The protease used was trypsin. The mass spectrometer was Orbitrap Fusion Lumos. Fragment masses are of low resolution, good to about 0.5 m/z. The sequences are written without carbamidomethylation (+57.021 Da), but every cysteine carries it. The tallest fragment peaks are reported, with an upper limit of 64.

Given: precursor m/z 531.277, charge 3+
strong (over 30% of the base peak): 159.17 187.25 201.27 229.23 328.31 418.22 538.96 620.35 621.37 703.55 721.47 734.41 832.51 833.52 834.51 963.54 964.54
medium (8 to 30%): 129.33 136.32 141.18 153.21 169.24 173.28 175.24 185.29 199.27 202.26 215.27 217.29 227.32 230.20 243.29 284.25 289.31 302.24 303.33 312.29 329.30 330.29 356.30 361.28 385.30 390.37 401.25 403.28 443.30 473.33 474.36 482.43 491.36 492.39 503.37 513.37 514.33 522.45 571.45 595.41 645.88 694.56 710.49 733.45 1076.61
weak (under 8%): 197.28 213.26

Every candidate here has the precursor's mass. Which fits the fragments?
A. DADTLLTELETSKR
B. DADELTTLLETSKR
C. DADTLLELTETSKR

C, which is DADTLLELTETSKR.

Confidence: high, 99%
Peak labels: a2 159.17; b2 187.25; y8 963.54; y9^2 538.96; y7^2 418.22; y12^2 703.55; y6 721.47; y5 620.35; y4 491.36; y10^2 595.41; y8^2 482.43; y9 1076.61; b3 302.24; y1 175.24; y4-18 or y8-18^2 473.33; y12-18^2 694.56; b4 403.28; y3 390.37; y4 isotope 492.39; y6^2 361.28